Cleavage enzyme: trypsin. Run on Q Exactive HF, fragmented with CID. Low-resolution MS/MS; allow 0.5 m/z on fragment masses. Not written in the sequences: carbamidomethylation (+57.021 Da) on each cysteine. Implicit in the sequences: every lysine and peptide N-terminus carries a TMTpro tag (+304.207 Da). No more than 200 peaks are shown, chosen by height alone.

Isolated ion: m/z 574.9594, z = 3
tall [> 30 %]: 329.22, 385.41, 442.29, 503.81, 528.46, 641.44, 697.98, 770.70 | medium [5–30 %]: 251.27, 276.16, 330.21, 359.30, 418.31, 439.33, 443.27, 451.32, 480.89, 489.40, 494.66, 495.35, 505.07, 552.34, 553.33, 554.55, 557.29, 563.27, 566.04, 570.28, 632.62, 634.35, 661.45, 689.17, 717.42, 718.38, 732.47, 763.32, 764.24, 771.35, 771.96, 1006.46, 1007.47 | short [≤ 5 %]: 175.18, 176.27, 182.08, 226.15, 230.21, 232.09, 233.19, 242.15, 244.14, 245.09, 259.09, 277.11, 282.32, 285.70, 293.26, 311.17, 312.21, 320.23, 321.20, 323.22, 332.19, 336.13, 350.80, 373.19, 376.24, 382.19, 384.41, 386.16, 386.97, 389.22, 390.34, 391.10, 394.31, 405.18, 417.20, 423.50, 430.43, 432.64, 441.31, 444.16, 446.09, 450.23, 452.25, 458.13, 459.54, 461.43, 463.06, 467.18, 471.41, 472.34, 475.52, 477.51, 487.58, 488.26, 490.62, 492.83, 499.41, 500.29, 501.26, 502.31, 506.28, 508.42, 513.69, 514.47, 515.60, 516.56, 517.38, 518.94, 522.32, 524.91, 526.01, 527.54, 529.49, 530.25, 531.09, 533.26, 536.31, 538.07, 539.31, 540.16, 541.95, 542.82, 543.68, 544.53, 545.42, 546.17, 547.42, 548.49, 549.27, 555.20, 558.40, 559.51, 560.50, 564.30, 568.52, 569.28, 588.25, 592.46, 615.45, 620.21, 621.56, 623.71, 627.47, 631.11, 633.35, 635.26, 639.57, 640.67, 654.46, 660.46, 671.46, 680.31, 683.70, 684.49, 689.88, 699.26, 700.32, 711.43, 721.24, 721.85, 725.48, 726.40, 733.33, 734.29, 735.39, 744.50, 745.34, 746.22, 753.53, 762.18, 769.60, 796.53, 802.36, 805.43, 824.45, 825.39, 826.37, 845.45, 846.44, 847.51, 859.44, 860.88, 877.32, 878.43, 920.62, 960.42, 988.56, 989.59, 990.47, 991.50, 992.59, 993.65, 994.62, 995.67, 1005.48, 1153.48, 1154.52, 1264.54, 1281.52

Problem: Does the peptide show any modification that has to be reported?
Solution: No.

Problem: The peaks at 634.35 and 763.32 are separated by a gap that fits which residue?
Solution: Difference 128.97, in line with glutamate (E) (residue mass 129.04).

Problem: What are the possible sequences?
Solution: AEEENEFQIPGR (very high)

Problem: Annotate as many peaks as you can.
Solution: y1 at 175.18, y2 at 232.09, y3 at 329.22, y6 2+ at 359.30, b1 at 376.24, b5 2+ at 439.33, y4 at 442.29, y4 iso1 at 443.27, y8 2+ at 480.89, b6 2+ at 503.81, y9 2+ at 545.42, y5-H2O at 552.34, y5-NH3 at 553.33, y5 at 570.28, b3 at 634.35, b3 iso1 at 635.26, b8 2+ at 641.44, b9 2+ at 697.98, y6 at 717.42, y6 iso1 at 718.38, b4 at 763.32, b4 iso1 at 764.24, y7 at 846.44, y7 iso1 at 847.51, b6 at 1006.46, b6 iso1 at 1007.47

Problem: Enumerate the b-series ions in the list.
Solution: b1, b3, b4, b5, b6, b8 and b9.

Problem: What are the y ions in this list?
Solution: y1, y2, y3, y4, y5, y6, y7, y8 and y9.